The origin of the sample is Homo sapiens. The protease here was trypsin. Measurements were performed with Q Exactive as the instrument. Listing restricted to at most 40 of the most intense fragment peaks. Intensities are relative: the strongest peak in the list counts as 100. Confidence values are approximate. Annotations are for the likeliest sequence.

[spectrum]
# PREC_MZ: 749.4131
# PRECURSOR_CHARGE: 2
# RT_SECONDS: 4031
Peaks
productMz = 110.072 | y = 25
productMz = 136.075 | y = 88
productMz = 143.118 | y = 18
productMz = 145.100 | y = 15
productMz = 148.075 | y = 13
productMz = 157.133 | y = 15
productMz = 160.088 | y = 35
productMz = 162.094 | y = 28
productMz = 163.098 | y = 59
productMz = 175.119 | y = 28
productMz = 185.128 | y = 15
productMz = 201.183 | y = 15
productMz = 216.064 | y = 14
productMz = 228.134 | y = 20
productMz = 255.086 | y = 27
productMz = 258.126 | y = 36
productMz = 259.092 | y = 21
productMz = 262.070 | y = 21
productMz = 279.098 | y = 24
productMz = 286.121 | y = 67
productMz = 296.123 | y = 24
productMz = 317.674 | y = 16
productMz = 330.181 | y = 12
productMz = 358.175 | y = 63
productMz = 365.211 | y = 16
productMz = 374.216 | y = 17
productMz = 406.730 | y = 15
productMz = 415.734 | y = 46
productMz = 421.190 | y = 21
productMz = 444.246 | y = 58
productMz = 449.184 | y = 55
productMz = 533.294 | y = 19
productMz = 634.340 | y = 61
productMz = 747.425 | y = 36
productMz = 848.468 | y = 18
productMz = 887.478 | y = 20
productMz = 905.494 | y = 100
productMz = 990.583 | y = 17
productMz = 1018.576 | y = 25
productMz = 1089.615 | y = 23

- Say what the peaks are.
  296.12 [y2 +NY] | 533.29 [b3 +(itraq8)-GGN] | 634.34 [b4 +T] | 747.43 [b5 +L] | 848.47 [b6 +T] | 905.49 [b7 +G] | 1018.58 [b8 +L] | 1089.62 [b9 +A] | 279.10 [y2-17] | 887.48 [b7-18] | 990.58 [a8] | 136.08 [Imm-Y]

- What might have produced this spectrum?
  (itraq8)-GGNTLTGLALNY (0.99)

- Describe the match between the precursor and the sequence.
  Error -1.7 ppm vs. calculated m/z 749.4144.

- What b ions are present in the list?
  b3, b4, b5, b6, b7, b8 and b9.

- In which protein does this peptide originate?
  Collagen alpha-1(XIV) chain (COL14A1, Q05707), residues 232 to 243.